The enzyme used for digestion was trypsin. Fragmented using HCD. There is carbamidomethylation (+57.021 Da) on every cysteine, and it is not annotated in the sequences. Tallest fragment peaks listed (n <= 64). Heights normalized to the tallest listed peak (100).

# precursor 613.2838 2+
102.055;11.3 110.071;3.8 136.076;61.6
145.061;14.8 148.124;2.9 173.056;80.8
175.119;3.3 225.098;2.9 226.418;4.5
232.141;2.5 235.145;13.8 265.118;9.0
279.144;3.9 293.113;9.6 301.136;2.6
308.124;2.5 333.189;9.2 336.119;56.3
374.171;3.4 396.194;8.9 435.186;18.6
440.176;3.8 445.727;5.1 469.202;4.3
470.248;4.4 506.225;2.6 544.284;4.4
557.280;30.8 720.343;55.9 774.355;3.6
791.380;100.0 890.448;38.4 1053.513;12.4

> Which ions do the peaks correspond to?
102.055 (imm(E)), 110.071 (imm(H)), 136.076 (imm(Y)), 145.061 (a1), 173.056 (b1), 175.119 (y1), 225.098 (int. SH), 232.141 (y2), 279.144 (y5²⁺), 308.124 (a2), 333.189 (y3), 336.119 (b2), 396.194 (y7²⁺), 435.186 (b3), 445.727 (y8²⁺), 470.248 (y4), 506.225 (b4), 557.280 (y5), 720.343 (y6), 774.355 (y7-NH3), 791.380 (y7), 890.448 (y8), 1053.513 (y9)

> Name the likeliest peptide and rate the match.
[+43.0058]-EYVAYSHTGR
Probability: 0.90

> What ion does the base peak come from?
For m/z 791.380, the assignment is y7: the last 7 residues (AYSHTGR), charge 1+.

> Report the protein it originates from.
Endoplasmic reticulum-Golgi intermediate compartment protein 1 (Ergic1, Q9DC16), residues 215 to 224.

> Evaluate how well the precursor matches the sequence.
Against the calculated m/z of 613.2835, the error is +0.6 ppm.